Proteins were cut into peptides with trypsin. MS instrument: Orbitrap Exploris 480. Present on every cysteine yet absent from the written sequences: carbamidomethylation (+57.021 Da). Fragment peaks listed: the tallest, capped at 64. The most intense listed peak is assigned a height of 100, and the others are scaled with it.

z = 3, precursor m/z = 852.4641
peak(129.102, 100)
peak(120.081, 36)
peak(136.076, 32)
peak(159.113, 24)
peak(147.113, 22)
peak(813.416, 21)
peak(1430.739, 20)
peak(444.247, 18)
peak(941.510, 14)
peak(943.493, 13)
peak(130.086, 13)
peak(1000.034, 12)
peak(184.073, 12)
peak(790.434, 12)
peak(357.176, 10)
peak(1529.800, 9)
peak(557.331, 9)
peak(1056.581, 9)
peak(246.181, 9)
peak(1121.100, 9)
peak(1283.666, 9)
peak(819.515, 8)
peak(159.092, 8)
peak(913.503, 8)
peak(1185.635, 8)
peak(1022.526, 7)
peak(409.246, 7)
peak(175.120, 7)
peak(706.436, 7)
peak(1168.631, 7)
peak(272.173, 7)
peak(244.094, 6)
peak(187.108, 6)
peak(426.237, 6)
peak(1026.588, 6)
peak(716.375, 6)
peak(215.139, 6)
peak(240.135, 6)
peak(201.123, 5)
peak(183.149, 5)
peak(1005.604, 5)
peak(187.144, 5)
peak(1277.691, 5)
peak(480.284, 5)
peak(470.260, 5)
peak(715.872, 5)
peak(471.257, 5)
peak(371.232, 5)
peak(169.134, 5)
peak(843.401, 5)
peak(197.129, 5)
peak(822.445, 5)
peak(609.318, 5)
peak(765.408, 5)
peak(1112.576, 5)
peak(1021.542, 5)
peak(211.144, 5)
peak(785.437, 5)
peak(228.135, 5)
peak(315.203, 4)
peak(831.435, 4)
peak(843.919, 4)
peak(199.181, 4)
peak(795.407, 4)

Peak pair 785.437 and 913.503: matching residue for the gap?
The separation is 128.066, consistent with glutamine (Q) at residue mass 128.059.

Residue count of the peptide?
Peptide length = 22 residues.

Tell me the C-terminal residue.
Lysine [K].

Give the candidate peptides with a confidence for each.
SVKEIIDQLVFDNLKGFAEYVK
Conf.: secure, 99%
Other contenders: none in contention

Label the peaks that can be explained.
{"120.081": "F immonium", "129.102": "y1-H2O", "130.086": "y1-NH3", "136.076": "Y immonium", "147.113": "y1", "159.113": "a2", "187.108": "b2", "228.135": "NL internal", "244.094": "DQ internal", "246.181": "y2", "315.203": "b3", "357.176": "IDQ internal", "371.232": "KEI internal", "409.246": "y3", "426.237": "b4-H2O", "444.247": "b4", "470.260": "IIDQ internal", "471.257": "y8++", "557.331": "b5", "609.318": "y5", "715.872": "y12++", "716.375": "y12++ iso1", "765.408": "y13++", "785.437": "b7", "790.434": "y20+++", "795.407": "y7-H2O", "813.416": "y7", "913.503": "b8", "941.510": "y8", "943.493": "y16++", "1000.034": "y17++", "1026.588": "b9", "1056.581": "y18++", "1112.576": "y19-NH3++", "1121.100": "y19++", "1168.631": "y10", "1283.666": "y11", "1430.739": "y12", "1529.800": "y13"}